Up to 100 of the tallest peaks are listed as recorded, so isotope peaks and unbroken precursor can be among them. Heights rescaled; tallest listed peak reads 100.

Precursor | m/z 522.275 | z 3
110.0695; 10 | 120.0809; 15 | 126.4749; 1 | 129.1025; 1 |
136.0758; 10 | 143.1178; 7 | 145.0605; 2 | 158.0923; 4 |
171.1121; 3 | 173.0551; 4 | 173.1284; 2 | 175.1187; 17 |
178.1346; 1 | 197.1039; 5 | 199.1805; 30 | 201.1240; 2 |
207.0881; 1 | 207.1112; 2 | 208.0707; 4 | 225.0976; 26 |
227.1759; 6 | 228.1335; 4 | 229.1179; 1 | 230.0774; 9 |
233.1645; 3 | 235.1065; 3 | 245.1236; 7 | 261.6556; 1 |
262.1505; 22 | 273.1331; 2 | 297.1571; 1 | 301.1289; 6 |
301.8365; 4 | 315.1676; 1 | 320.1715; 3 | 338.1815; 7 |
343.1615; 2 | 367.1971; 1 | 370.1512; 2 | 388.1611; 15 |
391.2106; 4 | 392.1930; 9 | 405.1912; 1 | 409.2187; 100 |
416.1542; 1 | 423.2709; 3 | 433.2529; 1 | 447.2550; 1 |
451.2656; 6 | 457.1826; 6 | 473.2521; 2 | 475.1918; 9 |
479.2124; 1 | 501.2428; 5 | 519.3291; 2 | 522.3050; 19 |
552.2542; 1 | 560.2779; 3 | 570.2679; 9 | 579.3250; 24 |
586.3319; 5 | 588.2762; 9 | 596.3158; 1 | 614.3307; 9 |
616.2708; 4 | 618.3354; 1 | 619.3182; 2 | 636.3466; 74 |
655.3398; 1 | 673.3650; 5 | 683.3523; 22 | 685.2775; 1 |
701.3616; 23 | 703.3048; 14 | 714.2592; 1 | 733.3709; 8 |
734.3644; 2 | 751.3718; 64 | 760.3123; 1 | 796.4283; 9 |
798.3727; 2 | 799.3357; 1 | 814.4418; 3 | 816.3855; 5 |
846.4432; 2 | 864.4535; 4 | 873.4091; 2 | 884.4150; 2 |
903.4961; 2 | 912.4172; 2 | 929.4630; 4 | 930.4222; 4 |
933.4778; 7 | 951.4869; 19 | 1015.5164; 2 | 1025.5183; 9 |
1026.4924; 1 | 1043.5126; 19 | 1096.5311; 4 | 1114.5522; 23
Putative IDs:
1) LLSHYSIDGGLFSR, probability 0.99
Chemical formula: C71H109N19O21 | Matched intensity: 84% | Bonds covered: 11 of 13 | Protein match: GST N-terminal domain-containing protein (SMACR_04035, A0A8S8ZZK8) | Species: Sordaria macrospora | Residues whose order the peaks leave open: S3-H4
Annotation:
175.1187 → y1+
262.1505 → y2+
409.2187 → y3+
261.6556 → y4++
579.3250 → y5+
636.3466 → y6+
751.3718 → y7+
864.4535 → y8+
951.4869 → y9+
1114.5522 → y10+
227.1759 → b2+
451.2656 → b4+
614.3307 → b5+
701.3616 → b6+
814.4418 → b7+
929.4630 → b8+
1043.5126 → b10+
158.0923 → y1-NH3+
245.1236 → y2-NH3+
391.2106 → y3-H2O+
392.1930 → y3-NH3+
618.3354 → y6-H2O+
619.3182 → y6-NH3+
846.4432 → y8-H2O+
933.4778 → y9-H2O+
1096.5311 → y10-H2O+
433.2529 → b4-H2O+
596.3158 → b5-H2O+
683.3523 → b6-H2O+
796.4283 → b7-H2O+
199.1805 → a2+
423.2709 → a4+
586.3319 → a5+
673.3650 → a6+
1015.5164 → a10+
143.1178 → int(GL-CO)
145.0605 → int(DG-CO)
171.1121 → int(GL)
173.0551 → int(DG)
173.1284 → int(LS-CO)
197.1039 → int(SH-CO)
201.1240 → int(LS)
207.0881 → int(SH-H2O)
207.1112 → int(FS-CO)
225.0976 → int(SH)
228.1335 → int(GGL)
229.1179 → int(ID)
230.0774 → int(DGG)
235.1065 → int(FS)
273.1331 → int(HY-CO)
301.1289 → int(HY)
320.1715 → int(LSH-H2O)
338.1815 → int(LSH)
343.1615 → int(IDGG)
370.1512 → int(SHY-H2O)
388.1611 → int(SHY)
475.1918 → int(SHYS)
479.2124 → int(YSID)
501.2428 → int(LSHY)
110.0695 → imm H
120.0809 → imm F
136.0758 → imm Y

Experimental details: The sample comes from Sordaria macrospora. Conditions of this sample: strain: R19027 (wild type); genotype: wild type; genome: PRJNA391581; material: mycelium; time: 7 days; medium: BMM liquid medium; method: trypsin digestion, pH 8. Digestion of the proteins employed trypsin.